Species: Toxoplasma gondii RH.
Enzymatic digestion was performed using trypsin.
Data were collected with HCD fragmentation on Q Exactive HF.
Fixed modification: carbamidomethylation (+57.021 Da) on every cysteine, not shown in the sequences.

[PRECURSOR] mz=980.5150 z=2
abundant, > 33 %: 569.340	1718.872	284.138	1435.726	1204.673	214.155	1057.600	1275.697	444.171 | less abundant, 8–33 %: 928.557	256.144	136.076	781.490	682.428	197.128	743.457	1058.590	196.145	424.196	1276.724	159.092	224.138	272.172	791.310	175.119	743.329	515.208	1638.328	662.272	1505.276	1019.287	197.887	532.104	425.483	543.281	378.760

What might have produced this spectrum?
#1 QIPWCAFEFVIPLSPR (prob. 99%)

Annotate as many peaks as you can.
159.092 is immonium W | 175.119 is y1 | 214.155 is a2 | 224.138 is b2-18 | 256.144 is int(PW-28) | 272.172 is y2 | 284.138 is int(PW) | 444.171 is int(PWC) | 515.208 is int(PWCA) | 569.340 is y5 | 662.272 is int(PWCAF) | 682.428 is y6 | 781.490 is y7 | 928.557 is y8 | 1057.600 is y9 | 1204.673 is y10 | 1275.697 is y11 | 1435.726 is y12 | 1718.872 is y14

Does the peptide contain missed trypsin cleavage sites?
No, none.

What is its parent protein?
Rhoptry neck protein RON8 (TGVEG_306060, A0A125YRV5), residues 571 to 586 (not unique: other genes encoding it, 1).

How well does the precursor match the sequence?
That is an error of +4.0 ppm, since the calculated m/z is 980.5111.

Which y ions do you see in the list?
y1, y2, y5, y6, y7, y8, y9, y10, y11, y12 and y14.